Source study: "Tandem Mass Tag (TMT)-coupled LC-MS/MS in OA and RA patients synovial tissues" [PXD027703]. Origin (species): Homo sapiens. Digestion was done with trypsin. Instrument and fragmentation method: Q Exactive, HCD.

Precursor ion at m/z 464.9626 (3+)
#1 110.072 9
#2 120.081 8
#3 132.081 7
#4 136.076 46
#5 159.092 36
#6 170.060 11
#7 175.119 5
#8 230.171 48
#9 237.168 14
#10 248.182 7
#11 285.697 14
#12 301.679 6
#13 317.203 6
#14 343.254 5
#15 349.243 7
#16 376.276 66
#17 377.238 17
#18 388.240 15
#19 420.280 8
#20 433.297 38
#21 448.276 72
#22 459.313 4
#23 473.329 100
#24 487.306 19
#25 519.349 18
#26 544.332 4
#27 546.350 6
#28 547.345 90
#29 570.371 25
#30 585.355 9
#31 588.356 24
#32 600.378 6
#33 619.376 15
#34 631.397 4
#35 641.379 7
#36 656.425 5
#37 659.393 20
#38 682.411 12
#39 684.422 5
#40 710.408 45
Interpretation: [TMT6plex]-FAVYLPPK[TMT6plex]
ID confidence: confident, 99%
Molecular formula: C64[13C]8H111N11[15N]2O14; Calculated monoisotopic mass: 1391.8583 Da; Precursor error: +5.5 ppm; Matched intensity: 66%; Backbone bonds with an ion: 7 of 7; Source protein: S-formylglutathione hydrolase (ESD, P10768); Location: 32-39; Species: Homo sapiens
Ions assigned: 376.276: y1, 473.329: y2, 237.168: y2²⁺, 285.697: y3²⁺, 377.238: b1, 448.276: b2, 547.345: b3, 710.408: b4, 349.243: a1, 420.280: a2, 519.349: a3, 682.411: a4, 120.081: F immonium, 136.076: Y immonium, 230.171: whole tag